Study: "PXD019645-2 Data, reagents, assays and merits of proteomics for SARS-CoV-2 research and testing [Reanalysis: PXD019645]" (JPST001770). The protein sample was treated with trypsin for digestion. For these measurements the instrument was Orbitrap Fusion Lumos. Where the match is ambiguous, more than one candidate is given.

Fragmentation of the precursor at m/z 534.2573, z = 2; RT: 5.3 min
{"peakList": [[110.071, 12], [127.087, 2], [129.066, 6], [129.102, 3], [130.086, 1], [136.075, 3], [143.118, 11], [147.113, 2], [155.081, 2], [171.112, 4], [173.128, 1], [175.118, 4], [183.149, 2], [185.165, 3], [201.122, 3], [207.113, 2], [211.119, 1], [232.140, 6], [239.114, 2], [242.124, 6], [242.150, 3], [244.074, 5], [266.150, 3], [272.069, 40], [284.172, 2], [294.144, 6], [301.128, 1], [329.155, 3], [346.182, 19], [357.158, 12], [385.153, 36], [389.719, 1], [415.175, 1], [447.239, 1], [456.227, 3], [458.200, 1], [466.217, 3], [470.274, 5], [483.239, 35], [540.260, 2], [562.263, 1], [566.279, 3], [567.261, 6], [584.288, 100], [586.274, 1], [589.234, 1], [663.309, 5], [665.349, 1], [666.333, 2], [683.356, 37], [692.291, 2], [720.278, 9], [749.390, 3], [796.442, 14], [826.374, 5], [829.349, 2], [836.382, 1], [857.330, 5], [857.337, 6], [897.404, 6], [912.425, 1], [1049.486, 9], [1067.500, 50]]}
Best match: (pyro)-QC(cam)LVTHNGR
Posterior probability: 99%
Theoretical neutral mass: 1066.4978 Da | Backbone bonds with an ion: 7 of 8 | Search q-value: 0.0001
Ions assigned: {"y1": 175.118, "y2": 232.140, "y3": 346.182, "y4": 483.239, "y4²⁺": 242.124, "y5": 584.288, "y6": 683.356, "y7": 796.442, "b2": 272.069, "b3": 385.153, "y3-NH3": 329.155, "y5-H2O": 566.279, "y6-H2O": 665.349, "y6-NH3": 666.333, "y7-H2O²⁺": 389.719, "b5-H2O": 567.261, "a2": 244.074, "a3": 357.158, "p": 1067.500, "internal VT-CO": 173.128, "internal VT": 201.122, "internal TH-CO": 211.119, "internal TH": 239.114, "immonium H": 110.071}